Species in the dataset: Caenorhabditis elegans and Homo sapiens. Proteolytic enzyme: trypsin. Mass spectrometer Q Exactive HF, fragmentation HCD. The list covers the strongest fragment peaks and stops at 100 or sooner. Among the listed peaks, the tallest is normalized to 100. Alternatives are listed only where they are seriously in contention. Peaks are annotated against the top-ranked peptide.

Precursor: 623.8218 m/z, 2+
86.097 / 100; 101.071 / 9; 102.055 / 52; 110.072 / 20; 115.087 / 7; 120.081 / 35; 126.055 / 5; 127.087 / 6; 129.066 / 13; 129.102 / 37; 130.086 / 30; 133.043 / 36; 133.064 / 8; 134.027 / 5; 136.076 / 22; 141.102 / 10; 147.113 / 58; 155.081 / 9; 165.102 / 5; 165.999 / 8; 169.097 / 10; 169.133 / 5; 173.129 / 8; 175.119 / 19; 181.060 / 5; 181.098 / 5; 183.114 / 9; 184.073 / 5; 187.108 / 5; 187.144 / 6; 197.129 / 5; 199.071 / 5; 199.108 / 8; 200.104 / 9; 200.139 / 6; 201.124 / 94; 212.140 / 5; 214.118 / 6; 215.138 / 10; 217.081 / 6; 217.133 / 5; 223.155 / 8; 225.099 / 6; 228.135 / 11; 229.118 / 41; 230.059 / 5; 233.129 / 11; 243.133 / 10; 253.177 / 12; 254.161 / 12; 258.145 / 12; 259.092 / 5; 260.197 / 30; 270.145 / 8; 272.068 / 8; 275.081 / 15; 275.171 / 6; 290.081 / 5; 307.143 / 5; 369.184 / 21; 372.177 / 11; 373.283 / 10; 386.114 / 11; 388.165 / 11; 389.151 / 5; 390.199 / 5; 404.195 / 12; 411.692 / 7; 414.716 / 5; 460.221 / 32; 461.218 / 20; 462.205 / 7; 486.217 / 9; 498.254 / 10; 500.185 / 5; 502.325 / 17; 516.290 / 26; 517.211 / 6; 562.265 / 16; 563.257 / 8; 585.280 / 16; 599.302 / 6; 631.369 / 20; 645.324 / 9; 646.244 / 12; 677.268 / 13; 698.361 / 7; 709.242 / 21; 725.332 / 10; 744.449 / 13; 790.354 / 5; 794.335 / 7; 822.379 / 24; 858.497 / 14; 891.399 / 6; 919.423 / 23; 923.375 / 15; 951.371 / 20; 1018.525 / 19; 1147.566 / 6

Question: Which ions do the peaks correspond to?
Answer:
147.11  y1
260.20  y2
373.28  y3
502.33  y4
631.37  y5
744.45  y6
858.50  y7
1018.53  y8
1147.57  y9
229.12  b2
389.15  b3
129.10  y1-H2O
130.09  y1-NH3
201.12  a2
372.18  internal LEE
388.17  internal C[+57.0215]NL
486.22  internal NLEE
517.21  internal EC[+57.0215]NL
86.10  immonium L/I
102.06  immonium E
133.04  immonium C(cam)

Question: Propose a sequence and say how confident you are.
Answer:
- VEC[+57.0215]NLEEILK (very high, 99%)

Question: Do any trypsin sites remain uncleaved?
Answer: No.